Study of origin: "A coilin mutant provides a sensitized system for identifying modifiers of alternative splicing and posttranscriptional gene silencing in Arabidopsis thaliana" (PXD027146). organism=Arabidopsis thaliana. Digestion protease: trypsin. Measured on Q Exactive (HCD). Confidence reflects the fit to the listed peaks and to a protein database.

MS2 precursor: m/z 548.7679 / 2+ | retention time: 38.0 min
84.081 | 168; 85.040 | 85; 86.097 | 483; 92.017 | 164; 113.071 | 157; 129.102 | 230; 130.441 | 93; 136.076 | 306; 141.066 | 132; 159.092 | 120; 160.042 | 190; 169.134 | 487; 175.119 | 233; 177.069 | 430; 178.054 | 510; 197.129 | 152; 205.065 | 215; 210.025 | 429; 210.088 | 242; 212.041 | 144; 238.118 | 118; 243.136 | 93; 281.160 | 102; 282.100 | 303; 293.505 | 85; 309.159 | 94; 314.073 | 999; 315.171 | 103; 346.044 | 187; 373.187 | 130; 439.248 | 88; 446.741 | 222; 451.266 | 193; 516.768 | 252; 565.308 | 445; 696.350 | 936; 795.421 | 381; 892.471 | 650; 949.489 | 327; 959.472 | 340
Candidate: M(ox)GPVMNYLR
Reliability: 99%
Next best: n/a
PTMs: oxidation on M1
Molecular formula: C47H77N13O13S2
Precursor error: +0.7 ppm
Explained intensity: 54%
Backbone bonds with an ion: 7 of 8
Source protein: Coilin (COIL, Q8RWK8)
Residues: 595-603
Order taken from the database: Y7-L8
Peak identities: 175.119 y1, 451.266 y3, 565.308 y4, 696.350 y5, 795.421 y6, 892.471 y7, 446.741 y7^2, 949.489 y8, 205.065 b2, 141.066 b2-64, 238.118 b3-64, 177.069 a2, 516.768 prec-64^2, 169.134 PV-28 internal, 197.129 PV internal, 86.097 L/I immonium, 136.076 Y immonium